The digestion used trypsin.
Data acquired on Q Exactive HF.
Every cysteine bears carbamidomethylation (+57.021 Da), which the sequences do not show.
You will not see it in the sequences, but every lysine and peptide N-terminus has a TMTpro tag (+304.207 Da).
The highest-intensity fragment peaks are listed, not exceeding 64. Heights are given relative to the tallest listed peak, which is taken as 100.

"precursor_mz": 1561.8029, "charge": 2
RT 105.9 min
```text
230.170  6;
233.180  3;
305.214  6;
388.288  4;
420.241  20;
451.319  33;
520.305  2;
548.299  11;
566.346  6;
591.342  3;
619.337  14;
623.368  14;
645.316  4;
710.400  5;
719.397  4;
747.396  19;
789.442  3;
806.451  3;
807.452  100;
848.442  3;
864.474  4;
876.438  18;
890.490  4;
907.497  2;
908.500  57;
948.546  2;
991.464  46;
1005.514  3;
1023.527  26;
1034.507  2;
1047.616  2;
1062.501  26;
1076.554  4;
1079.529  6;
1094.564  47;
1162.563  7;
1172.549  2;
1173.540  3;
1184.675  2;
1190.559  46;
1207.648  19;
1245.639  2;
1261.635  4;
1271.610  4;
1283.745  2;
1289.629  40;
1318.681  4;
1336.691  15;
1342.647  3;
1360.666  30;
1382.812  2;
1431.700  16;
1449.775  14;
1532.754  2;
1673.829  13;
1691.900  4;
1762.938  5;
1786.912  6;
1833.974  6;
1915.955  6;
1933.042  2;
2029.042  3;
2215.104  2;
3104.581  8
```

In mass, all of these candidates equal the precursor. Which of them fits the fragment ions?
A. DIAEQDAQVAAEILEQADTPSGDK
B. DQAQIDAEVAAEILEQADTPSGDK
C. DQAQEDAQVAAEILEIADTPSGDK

It's C: DQAQEDAQVAAEILEIADTPSGDK. Ion matches (b and y): 11 for A, 14 for B and 31 for C.

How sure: very strong, 99%
Fragment ions: 305.214 cleaved tag, 420.241 b1, 451.319 y1, 520.305 a2, 548.299 b2, 566.346 y2, 591.342 a3, 619.337 b3, 623.368 y3, 710.400 y4, 719.397 a4, 747.396 b4, 789.442 y5-H2O, 807.452 y5, 848.442 a5, 876.438 b5, 890.490 y6-H2O, 908.500 y6, 991.464 b6, 1005.514 y7-H2O, 1023.527 y7, 1034.507 a7, 1062.501 b7, 1076.554 y8-H2O, 1094.564 y8, 1162.563 a8, 1172.549 b8-H2O, 1173.540 b8-NH3, 1190.559 b8, 1207.648 y9, 1261.635 a9, 1271.610 b9-H2O, 1289.629 b9, 1318.681 y10-H2O, 1336.691 y10, 1342.647 b10-H2O, 1360.666 b10, 1431.700 b11, 1449.775 y11, 1673.829 b13, 1691.900 y13, 1762.938 y14, 1786.912 b14, 1833.974 y15, 1915.955 b15, 1933.042 y16, 2029.042 b16, 2215.104 b18